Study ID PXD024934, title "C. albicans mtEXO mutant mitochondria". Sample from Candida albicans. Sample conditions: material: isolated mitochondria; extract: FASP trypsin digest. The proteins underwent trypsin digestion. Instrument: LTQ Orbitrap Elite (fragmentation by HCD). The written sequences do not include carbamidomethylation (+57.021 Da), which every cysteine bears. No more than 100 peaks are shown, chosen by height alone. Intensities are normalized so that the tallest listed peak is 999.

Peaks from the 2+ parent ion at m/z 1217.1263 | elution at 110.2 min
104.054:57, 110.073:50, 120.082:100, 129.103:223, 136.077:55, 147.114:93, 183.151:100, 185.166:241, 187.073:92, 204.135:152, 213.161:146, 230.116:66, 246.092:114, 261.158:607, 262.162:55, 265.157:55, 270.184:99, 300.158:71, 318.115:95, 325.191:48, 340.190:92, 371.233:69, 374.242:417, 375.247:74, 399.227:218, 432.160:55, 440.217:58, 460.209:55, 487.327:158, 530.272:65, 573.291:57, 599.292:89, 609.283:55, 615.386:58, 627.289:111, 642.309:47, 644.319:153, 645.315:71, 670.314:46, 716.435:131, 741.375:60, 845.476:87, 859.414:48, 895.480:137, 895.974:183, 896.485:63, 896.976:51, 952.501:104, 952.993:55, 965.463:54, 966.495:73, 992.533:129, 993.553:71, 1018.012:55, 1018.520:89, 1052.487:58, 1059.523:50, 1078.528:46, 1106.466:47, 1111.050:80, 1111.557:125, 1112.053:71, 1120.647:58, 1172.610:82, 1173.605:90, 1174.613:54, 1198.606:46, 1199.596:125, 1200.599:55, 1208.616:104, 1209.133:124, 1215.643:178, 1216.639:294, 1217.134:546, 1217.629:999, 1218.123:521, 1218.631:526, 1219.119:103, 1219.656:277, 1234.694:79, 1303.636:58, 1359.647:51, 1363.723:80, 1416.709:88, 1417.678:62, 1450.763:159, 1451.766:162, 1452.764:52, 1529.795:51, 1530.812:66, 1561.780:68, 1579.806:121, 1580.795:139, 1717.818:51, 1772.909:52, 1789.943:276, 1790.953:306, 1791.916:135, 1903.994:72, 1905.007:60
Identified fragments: {"147.114": "y1 +K", "204.135": "y2 +G", "261.158": "y3 +G", "374.242": "y4 +I", "487.327": "y5 +I", "615.386": "y6 +Q", "716.435": "y7 +T", "845.476": "y8 +E", "1120.647": "y10 +KF", "1234.694": "y11 +N", "1363.723": "y12 +E", "1450.763": "y13 +S", "1579.806": "y14 +E", "1789.943": "y16 +PI", "895.480": "y16^2+", "1903.994": "y17 +N", "952.501": "y17^2+", "1018.012": "y18^2+ +M", "1111.050": "y20^2+ +GE", "213.161": "b2 +VI", "270.184": "b3 +G", "399.227": "b4 +E", "530.272": "b5 +M", "644.319": "b6 +N", "1717.818": "b15", "859.414": "b15^2+", "129.103": "y1-18", "1561.780": "y14-18", "1772.909": "y16-17", "627.289": "b6-17", "965.463": "b17-17^2+", "1078.528": "b19-17^2+", "185.166": "a2", "371.233": "a4", "1208.616": "parent-17^2+", "1217.134": "parent^2+", "187.073": "int GE", "230.116": "int TQ", "246.092": "int MN", "300.158": "int IGE", "318.115": "int GEM", "325.191": "int NPI", "340.190": "int PIE", "432.160": "int GEMN", "670.314": "int PIESEN", "104.054": "M immonium", "120.082": "F immonium", "262.162": "y3 M+1", "375.247": "y4 M+1", "895.974": "y16^2+ M+1", "1018.520": "y18^2+ M+1", "1111.557": "y20^2+ M+1", "1112.053": "y20^2+ M+2", "1217.629": "parent^2+ M+1", "1218.123": "parent^2+ M+2", "1218.631": "parent^2+ M+3", "1451.766": "y13 M+1", "1452.764": "y13 M+2", "1790.953": "y16 M+1", "1905.007": "y17 M+1"}
Best match: VIGEMNPIESENKFETQIIGGK 0.99
Theoretical neutral mass: 2432.2257 Da; Precursor error: +5.1 ppm; Intensity explained: 73%; Bonds covered: 18 of 21; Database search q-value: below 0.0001; Order not shown by the fragments: V1-I2, P7-I8, K13-F14